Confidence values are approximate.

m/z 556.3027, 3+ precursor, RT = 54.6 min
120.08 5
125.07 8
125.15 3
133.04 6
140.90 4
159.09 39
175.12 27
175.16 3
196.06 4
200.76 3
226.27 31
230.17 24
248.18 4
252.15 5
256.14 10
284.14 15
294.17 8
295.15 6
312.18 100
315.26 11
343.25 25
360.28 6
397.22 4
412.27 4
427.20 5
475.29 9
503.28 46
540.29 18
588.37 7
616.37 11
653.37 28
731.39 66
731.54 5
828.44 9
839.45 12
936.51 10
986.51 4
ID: (+229.16)-IC(+57.02)IDPWLLDHR
P(correct): 99%
Formula: C73[13C]4H120N19[15N]O19S
Monoisotopic mass: 1665.8864 Da
Error: -0.1 ppm
Matched intensity: 85%
Backbone bonds with an ion: 10 of 10
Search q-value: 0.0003
Source protein: E3 ubiquitin-protein ligase RNF149 (RNF149, Q8NC42)
Protein positions: 294-304
Taxon: Homo sapiens
Measured neutral mass: 1665.886 Da
Peak annotations: 133.04 imm C(cam), 159.09 imm W, 175.12 y_1, 230.17 tag ion, 256.14 internal-PW-CO, 284.14 internal-PW, 294.17 y_2-H2O, 295.15 y_2-NH3, 312.18 y_2, 315.26 a_1, 343.25 b_1, 397.22 internal-PWL, 427.20 y_3, 475.29 a_2, 503.28 b_2, 540.29 y_4, 588.37 a_3, 616.37 b_3, 653.37 y_5, 731.39 b_4, 828.44 b_5, 839.45 y_6, 936.51 y_7

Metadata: In terms of species, the sample is from Homo sapiens. Protein digestion was performed with trypsin. Peptides were fragmented with HCD and the spectra were recorded on Orbitrap Fusion.